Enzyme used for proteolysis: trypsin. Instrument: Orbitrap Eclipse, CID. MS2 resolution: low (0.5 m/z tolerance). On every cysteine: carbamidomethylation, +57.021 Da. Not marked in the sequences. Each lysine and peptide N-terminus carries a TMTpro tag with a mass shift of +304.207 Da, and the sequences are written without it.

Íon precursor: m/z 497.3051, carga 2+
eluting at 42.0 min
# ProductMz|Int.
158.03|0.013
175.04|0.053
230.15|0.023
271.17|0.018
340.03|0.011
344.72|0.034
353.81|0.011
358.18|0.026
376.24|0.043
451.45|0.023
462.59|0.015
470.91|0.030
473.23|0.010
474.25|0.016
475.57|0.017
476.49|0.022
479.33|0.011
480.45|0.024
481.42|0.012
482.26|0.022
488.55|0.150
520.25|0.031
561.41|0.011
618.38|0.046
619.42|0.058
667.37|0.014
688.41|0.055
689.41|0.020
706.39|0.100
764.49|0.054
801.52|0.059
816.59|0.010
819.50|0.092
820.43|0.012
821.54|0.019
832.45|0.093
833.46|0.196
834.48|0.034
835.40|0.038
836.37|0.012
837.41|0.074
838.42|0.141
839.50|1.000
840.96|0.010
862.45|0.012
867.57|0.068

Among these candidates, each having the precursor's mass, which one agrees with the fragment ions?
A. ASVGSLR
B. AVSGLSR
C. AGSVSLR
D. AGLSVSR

Candidate C. Matched b and y ions: 6 for A, 6 for B, 9 for C and 5 for D.

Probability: 99%
Peak labels: 175.04 [y1]; 618.38 [y6]; 376.24 [b1]; 520.25 [b3]; 619.42 [b4]; 706.39 [b5]; 819.50 [b6]; 358.18 [y3-17]; 688.41 [b5-18]; 801.52 [b6-18]; 488.55 [prec-18^2+]; 820.43 [b6 isotope]